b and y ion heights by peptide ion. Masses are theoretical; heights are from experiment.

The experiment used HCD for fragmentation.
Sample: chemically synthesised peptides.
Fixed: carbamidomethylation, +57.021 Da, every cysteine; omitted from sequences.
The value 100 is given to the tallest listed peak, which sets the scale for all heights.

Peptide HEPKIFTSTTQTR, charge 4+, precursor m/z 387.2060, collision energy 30
[
404.225/100 = y3
267.109/84 = b2
276.167/63 = y2
175.119/46 = y1
505.273/39 = y4
303.174/12 = b5^2
376.708/11 = b6^2
492.257/11 = b4
381.533/7 = b10^3
470.748/7 = b8^2
606.321/7 = y5
246.632/4 = b4^2
471.238/4 = y8^2
605.341/4 = b5
253.140/2 = y4^2
]

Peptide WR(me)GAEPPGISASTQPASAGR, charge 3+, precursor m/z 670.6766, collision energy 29
[
558.299/100 = y6
874.438/32 = y9
489.761/31 = b9^2
865.432/31 = b8
614.305/28 = b5
1032.507/23 = y11
978.516/22 = b9
533.277/21 = b10^2
787.406/21 = y8
686.358/18 = y7
433.219/12 = b8^2
945.475/12 = y10
279.653/10 = y6^2
568.796/9 = b11^2
612.312/8 = b12^2
711.357/7 = b6
356.182/6 = b6^2
404.709/6 = b7^2
1136.585/6 = b11
726.865/5 = b14^2
232.140/3 = y2
1065.548/3 = b10
390.210/2 = y4
461.247/2 = y5
516.757/2 = y11^2
662.836/2 = b13^2
698.863/2 = y15^2
1223.617/2 = b12
175.119/1 = y1
]

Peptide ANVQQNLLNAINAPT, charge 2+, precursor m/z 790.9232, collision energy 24
[
217.118/100 = y2
1364.728/18 = b13
288.155/14 = y3
1066.564/9 = b10
768.400/7 = b7
186.087/6 = b2
402.198/6 = y4
413.214/5 = b4
881.484/5 = b8
1179.648/5 = b11
285.156/4 = b3
541.273/4 = b5
515.282/3 = y5
655.316/3 = b6
700.362/3 = y7
813.446/3 = y8
995.527/3 = b9
586.320/2 = y6
1293.691/2 = b12
]

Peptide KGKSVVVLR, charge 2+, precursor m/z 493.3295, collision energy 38
[
857.557/100 = y8
672.440/91 = y6
175.119/71 = y1
585.408/30 = y5
486.340/22 = y4
800.535/19 = y7
186.124/17 = b2
400.771/11 = y7^2
288.203/9 = y2
314.219/9 = b3
387.271/8 = y3
]

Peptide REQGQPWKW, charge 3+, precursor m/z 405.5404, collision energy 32
[
471.231/100 = b4
333.192/76 = y2
286.151/59 = b2
414.210/50 = b3
616.324/35 = y4
599.290/33 = b5
308.666/25 = y4^2
205.097/19 = y1
519.271/19 = y3
207.608/15 = b3^2
236.119/8 = b4^2
]

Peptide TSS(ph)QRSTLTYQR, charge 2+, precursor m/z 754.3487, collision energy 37
[
175.119/100 = y1
868.452/96 = y7
576.810/59 = y9^2
567.289/38 = y4
781.420/38 = y6
680.373/29 = y5
466.241/19 = y3
303.178/14 = y2
512.780/14 = y8^2
189.087/8 = b2
]